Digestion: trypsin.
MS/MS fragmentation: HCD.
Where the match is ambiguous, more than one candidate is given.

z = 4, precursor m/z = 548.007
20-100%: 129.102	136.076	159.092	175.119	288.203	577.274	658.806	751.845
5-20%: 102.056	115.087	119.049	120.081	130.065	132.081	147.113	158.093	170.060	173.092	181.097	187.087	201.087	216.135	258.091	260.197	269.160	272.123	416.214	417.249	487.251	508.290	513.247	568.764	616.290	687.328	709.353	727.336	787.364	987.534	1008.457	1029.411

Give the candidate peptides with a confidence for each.
1. SKAEAEAWYQC[Carbamidomethyl]RYEELR [99%]

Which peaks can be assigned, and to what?
175.119 = y1+, 288.203 = y2+, 417.249 = y3+, 709.353 = y5+, 513.247 = y7++, 577.274 = y8++, 658.806 = y9++, 751.845 = y10++, 787.364 = y11++, 216.135 = b2+, 416.214 = b4+, 487.251 = b5+, 616.290 = b6+, 687.328 = b7+, 158.093 = y1-NH3+, 1008.457 = y7-NH3+, 568.764 = y8-NH3++, 269.160 = b3-H2O+, 173.092 = internal AE-CO, 201.087 = internal AE, 272.123 = internal AEA, 102.056 = Imm-E, 136.076 = Imm-Y, 159.092 = Imm-W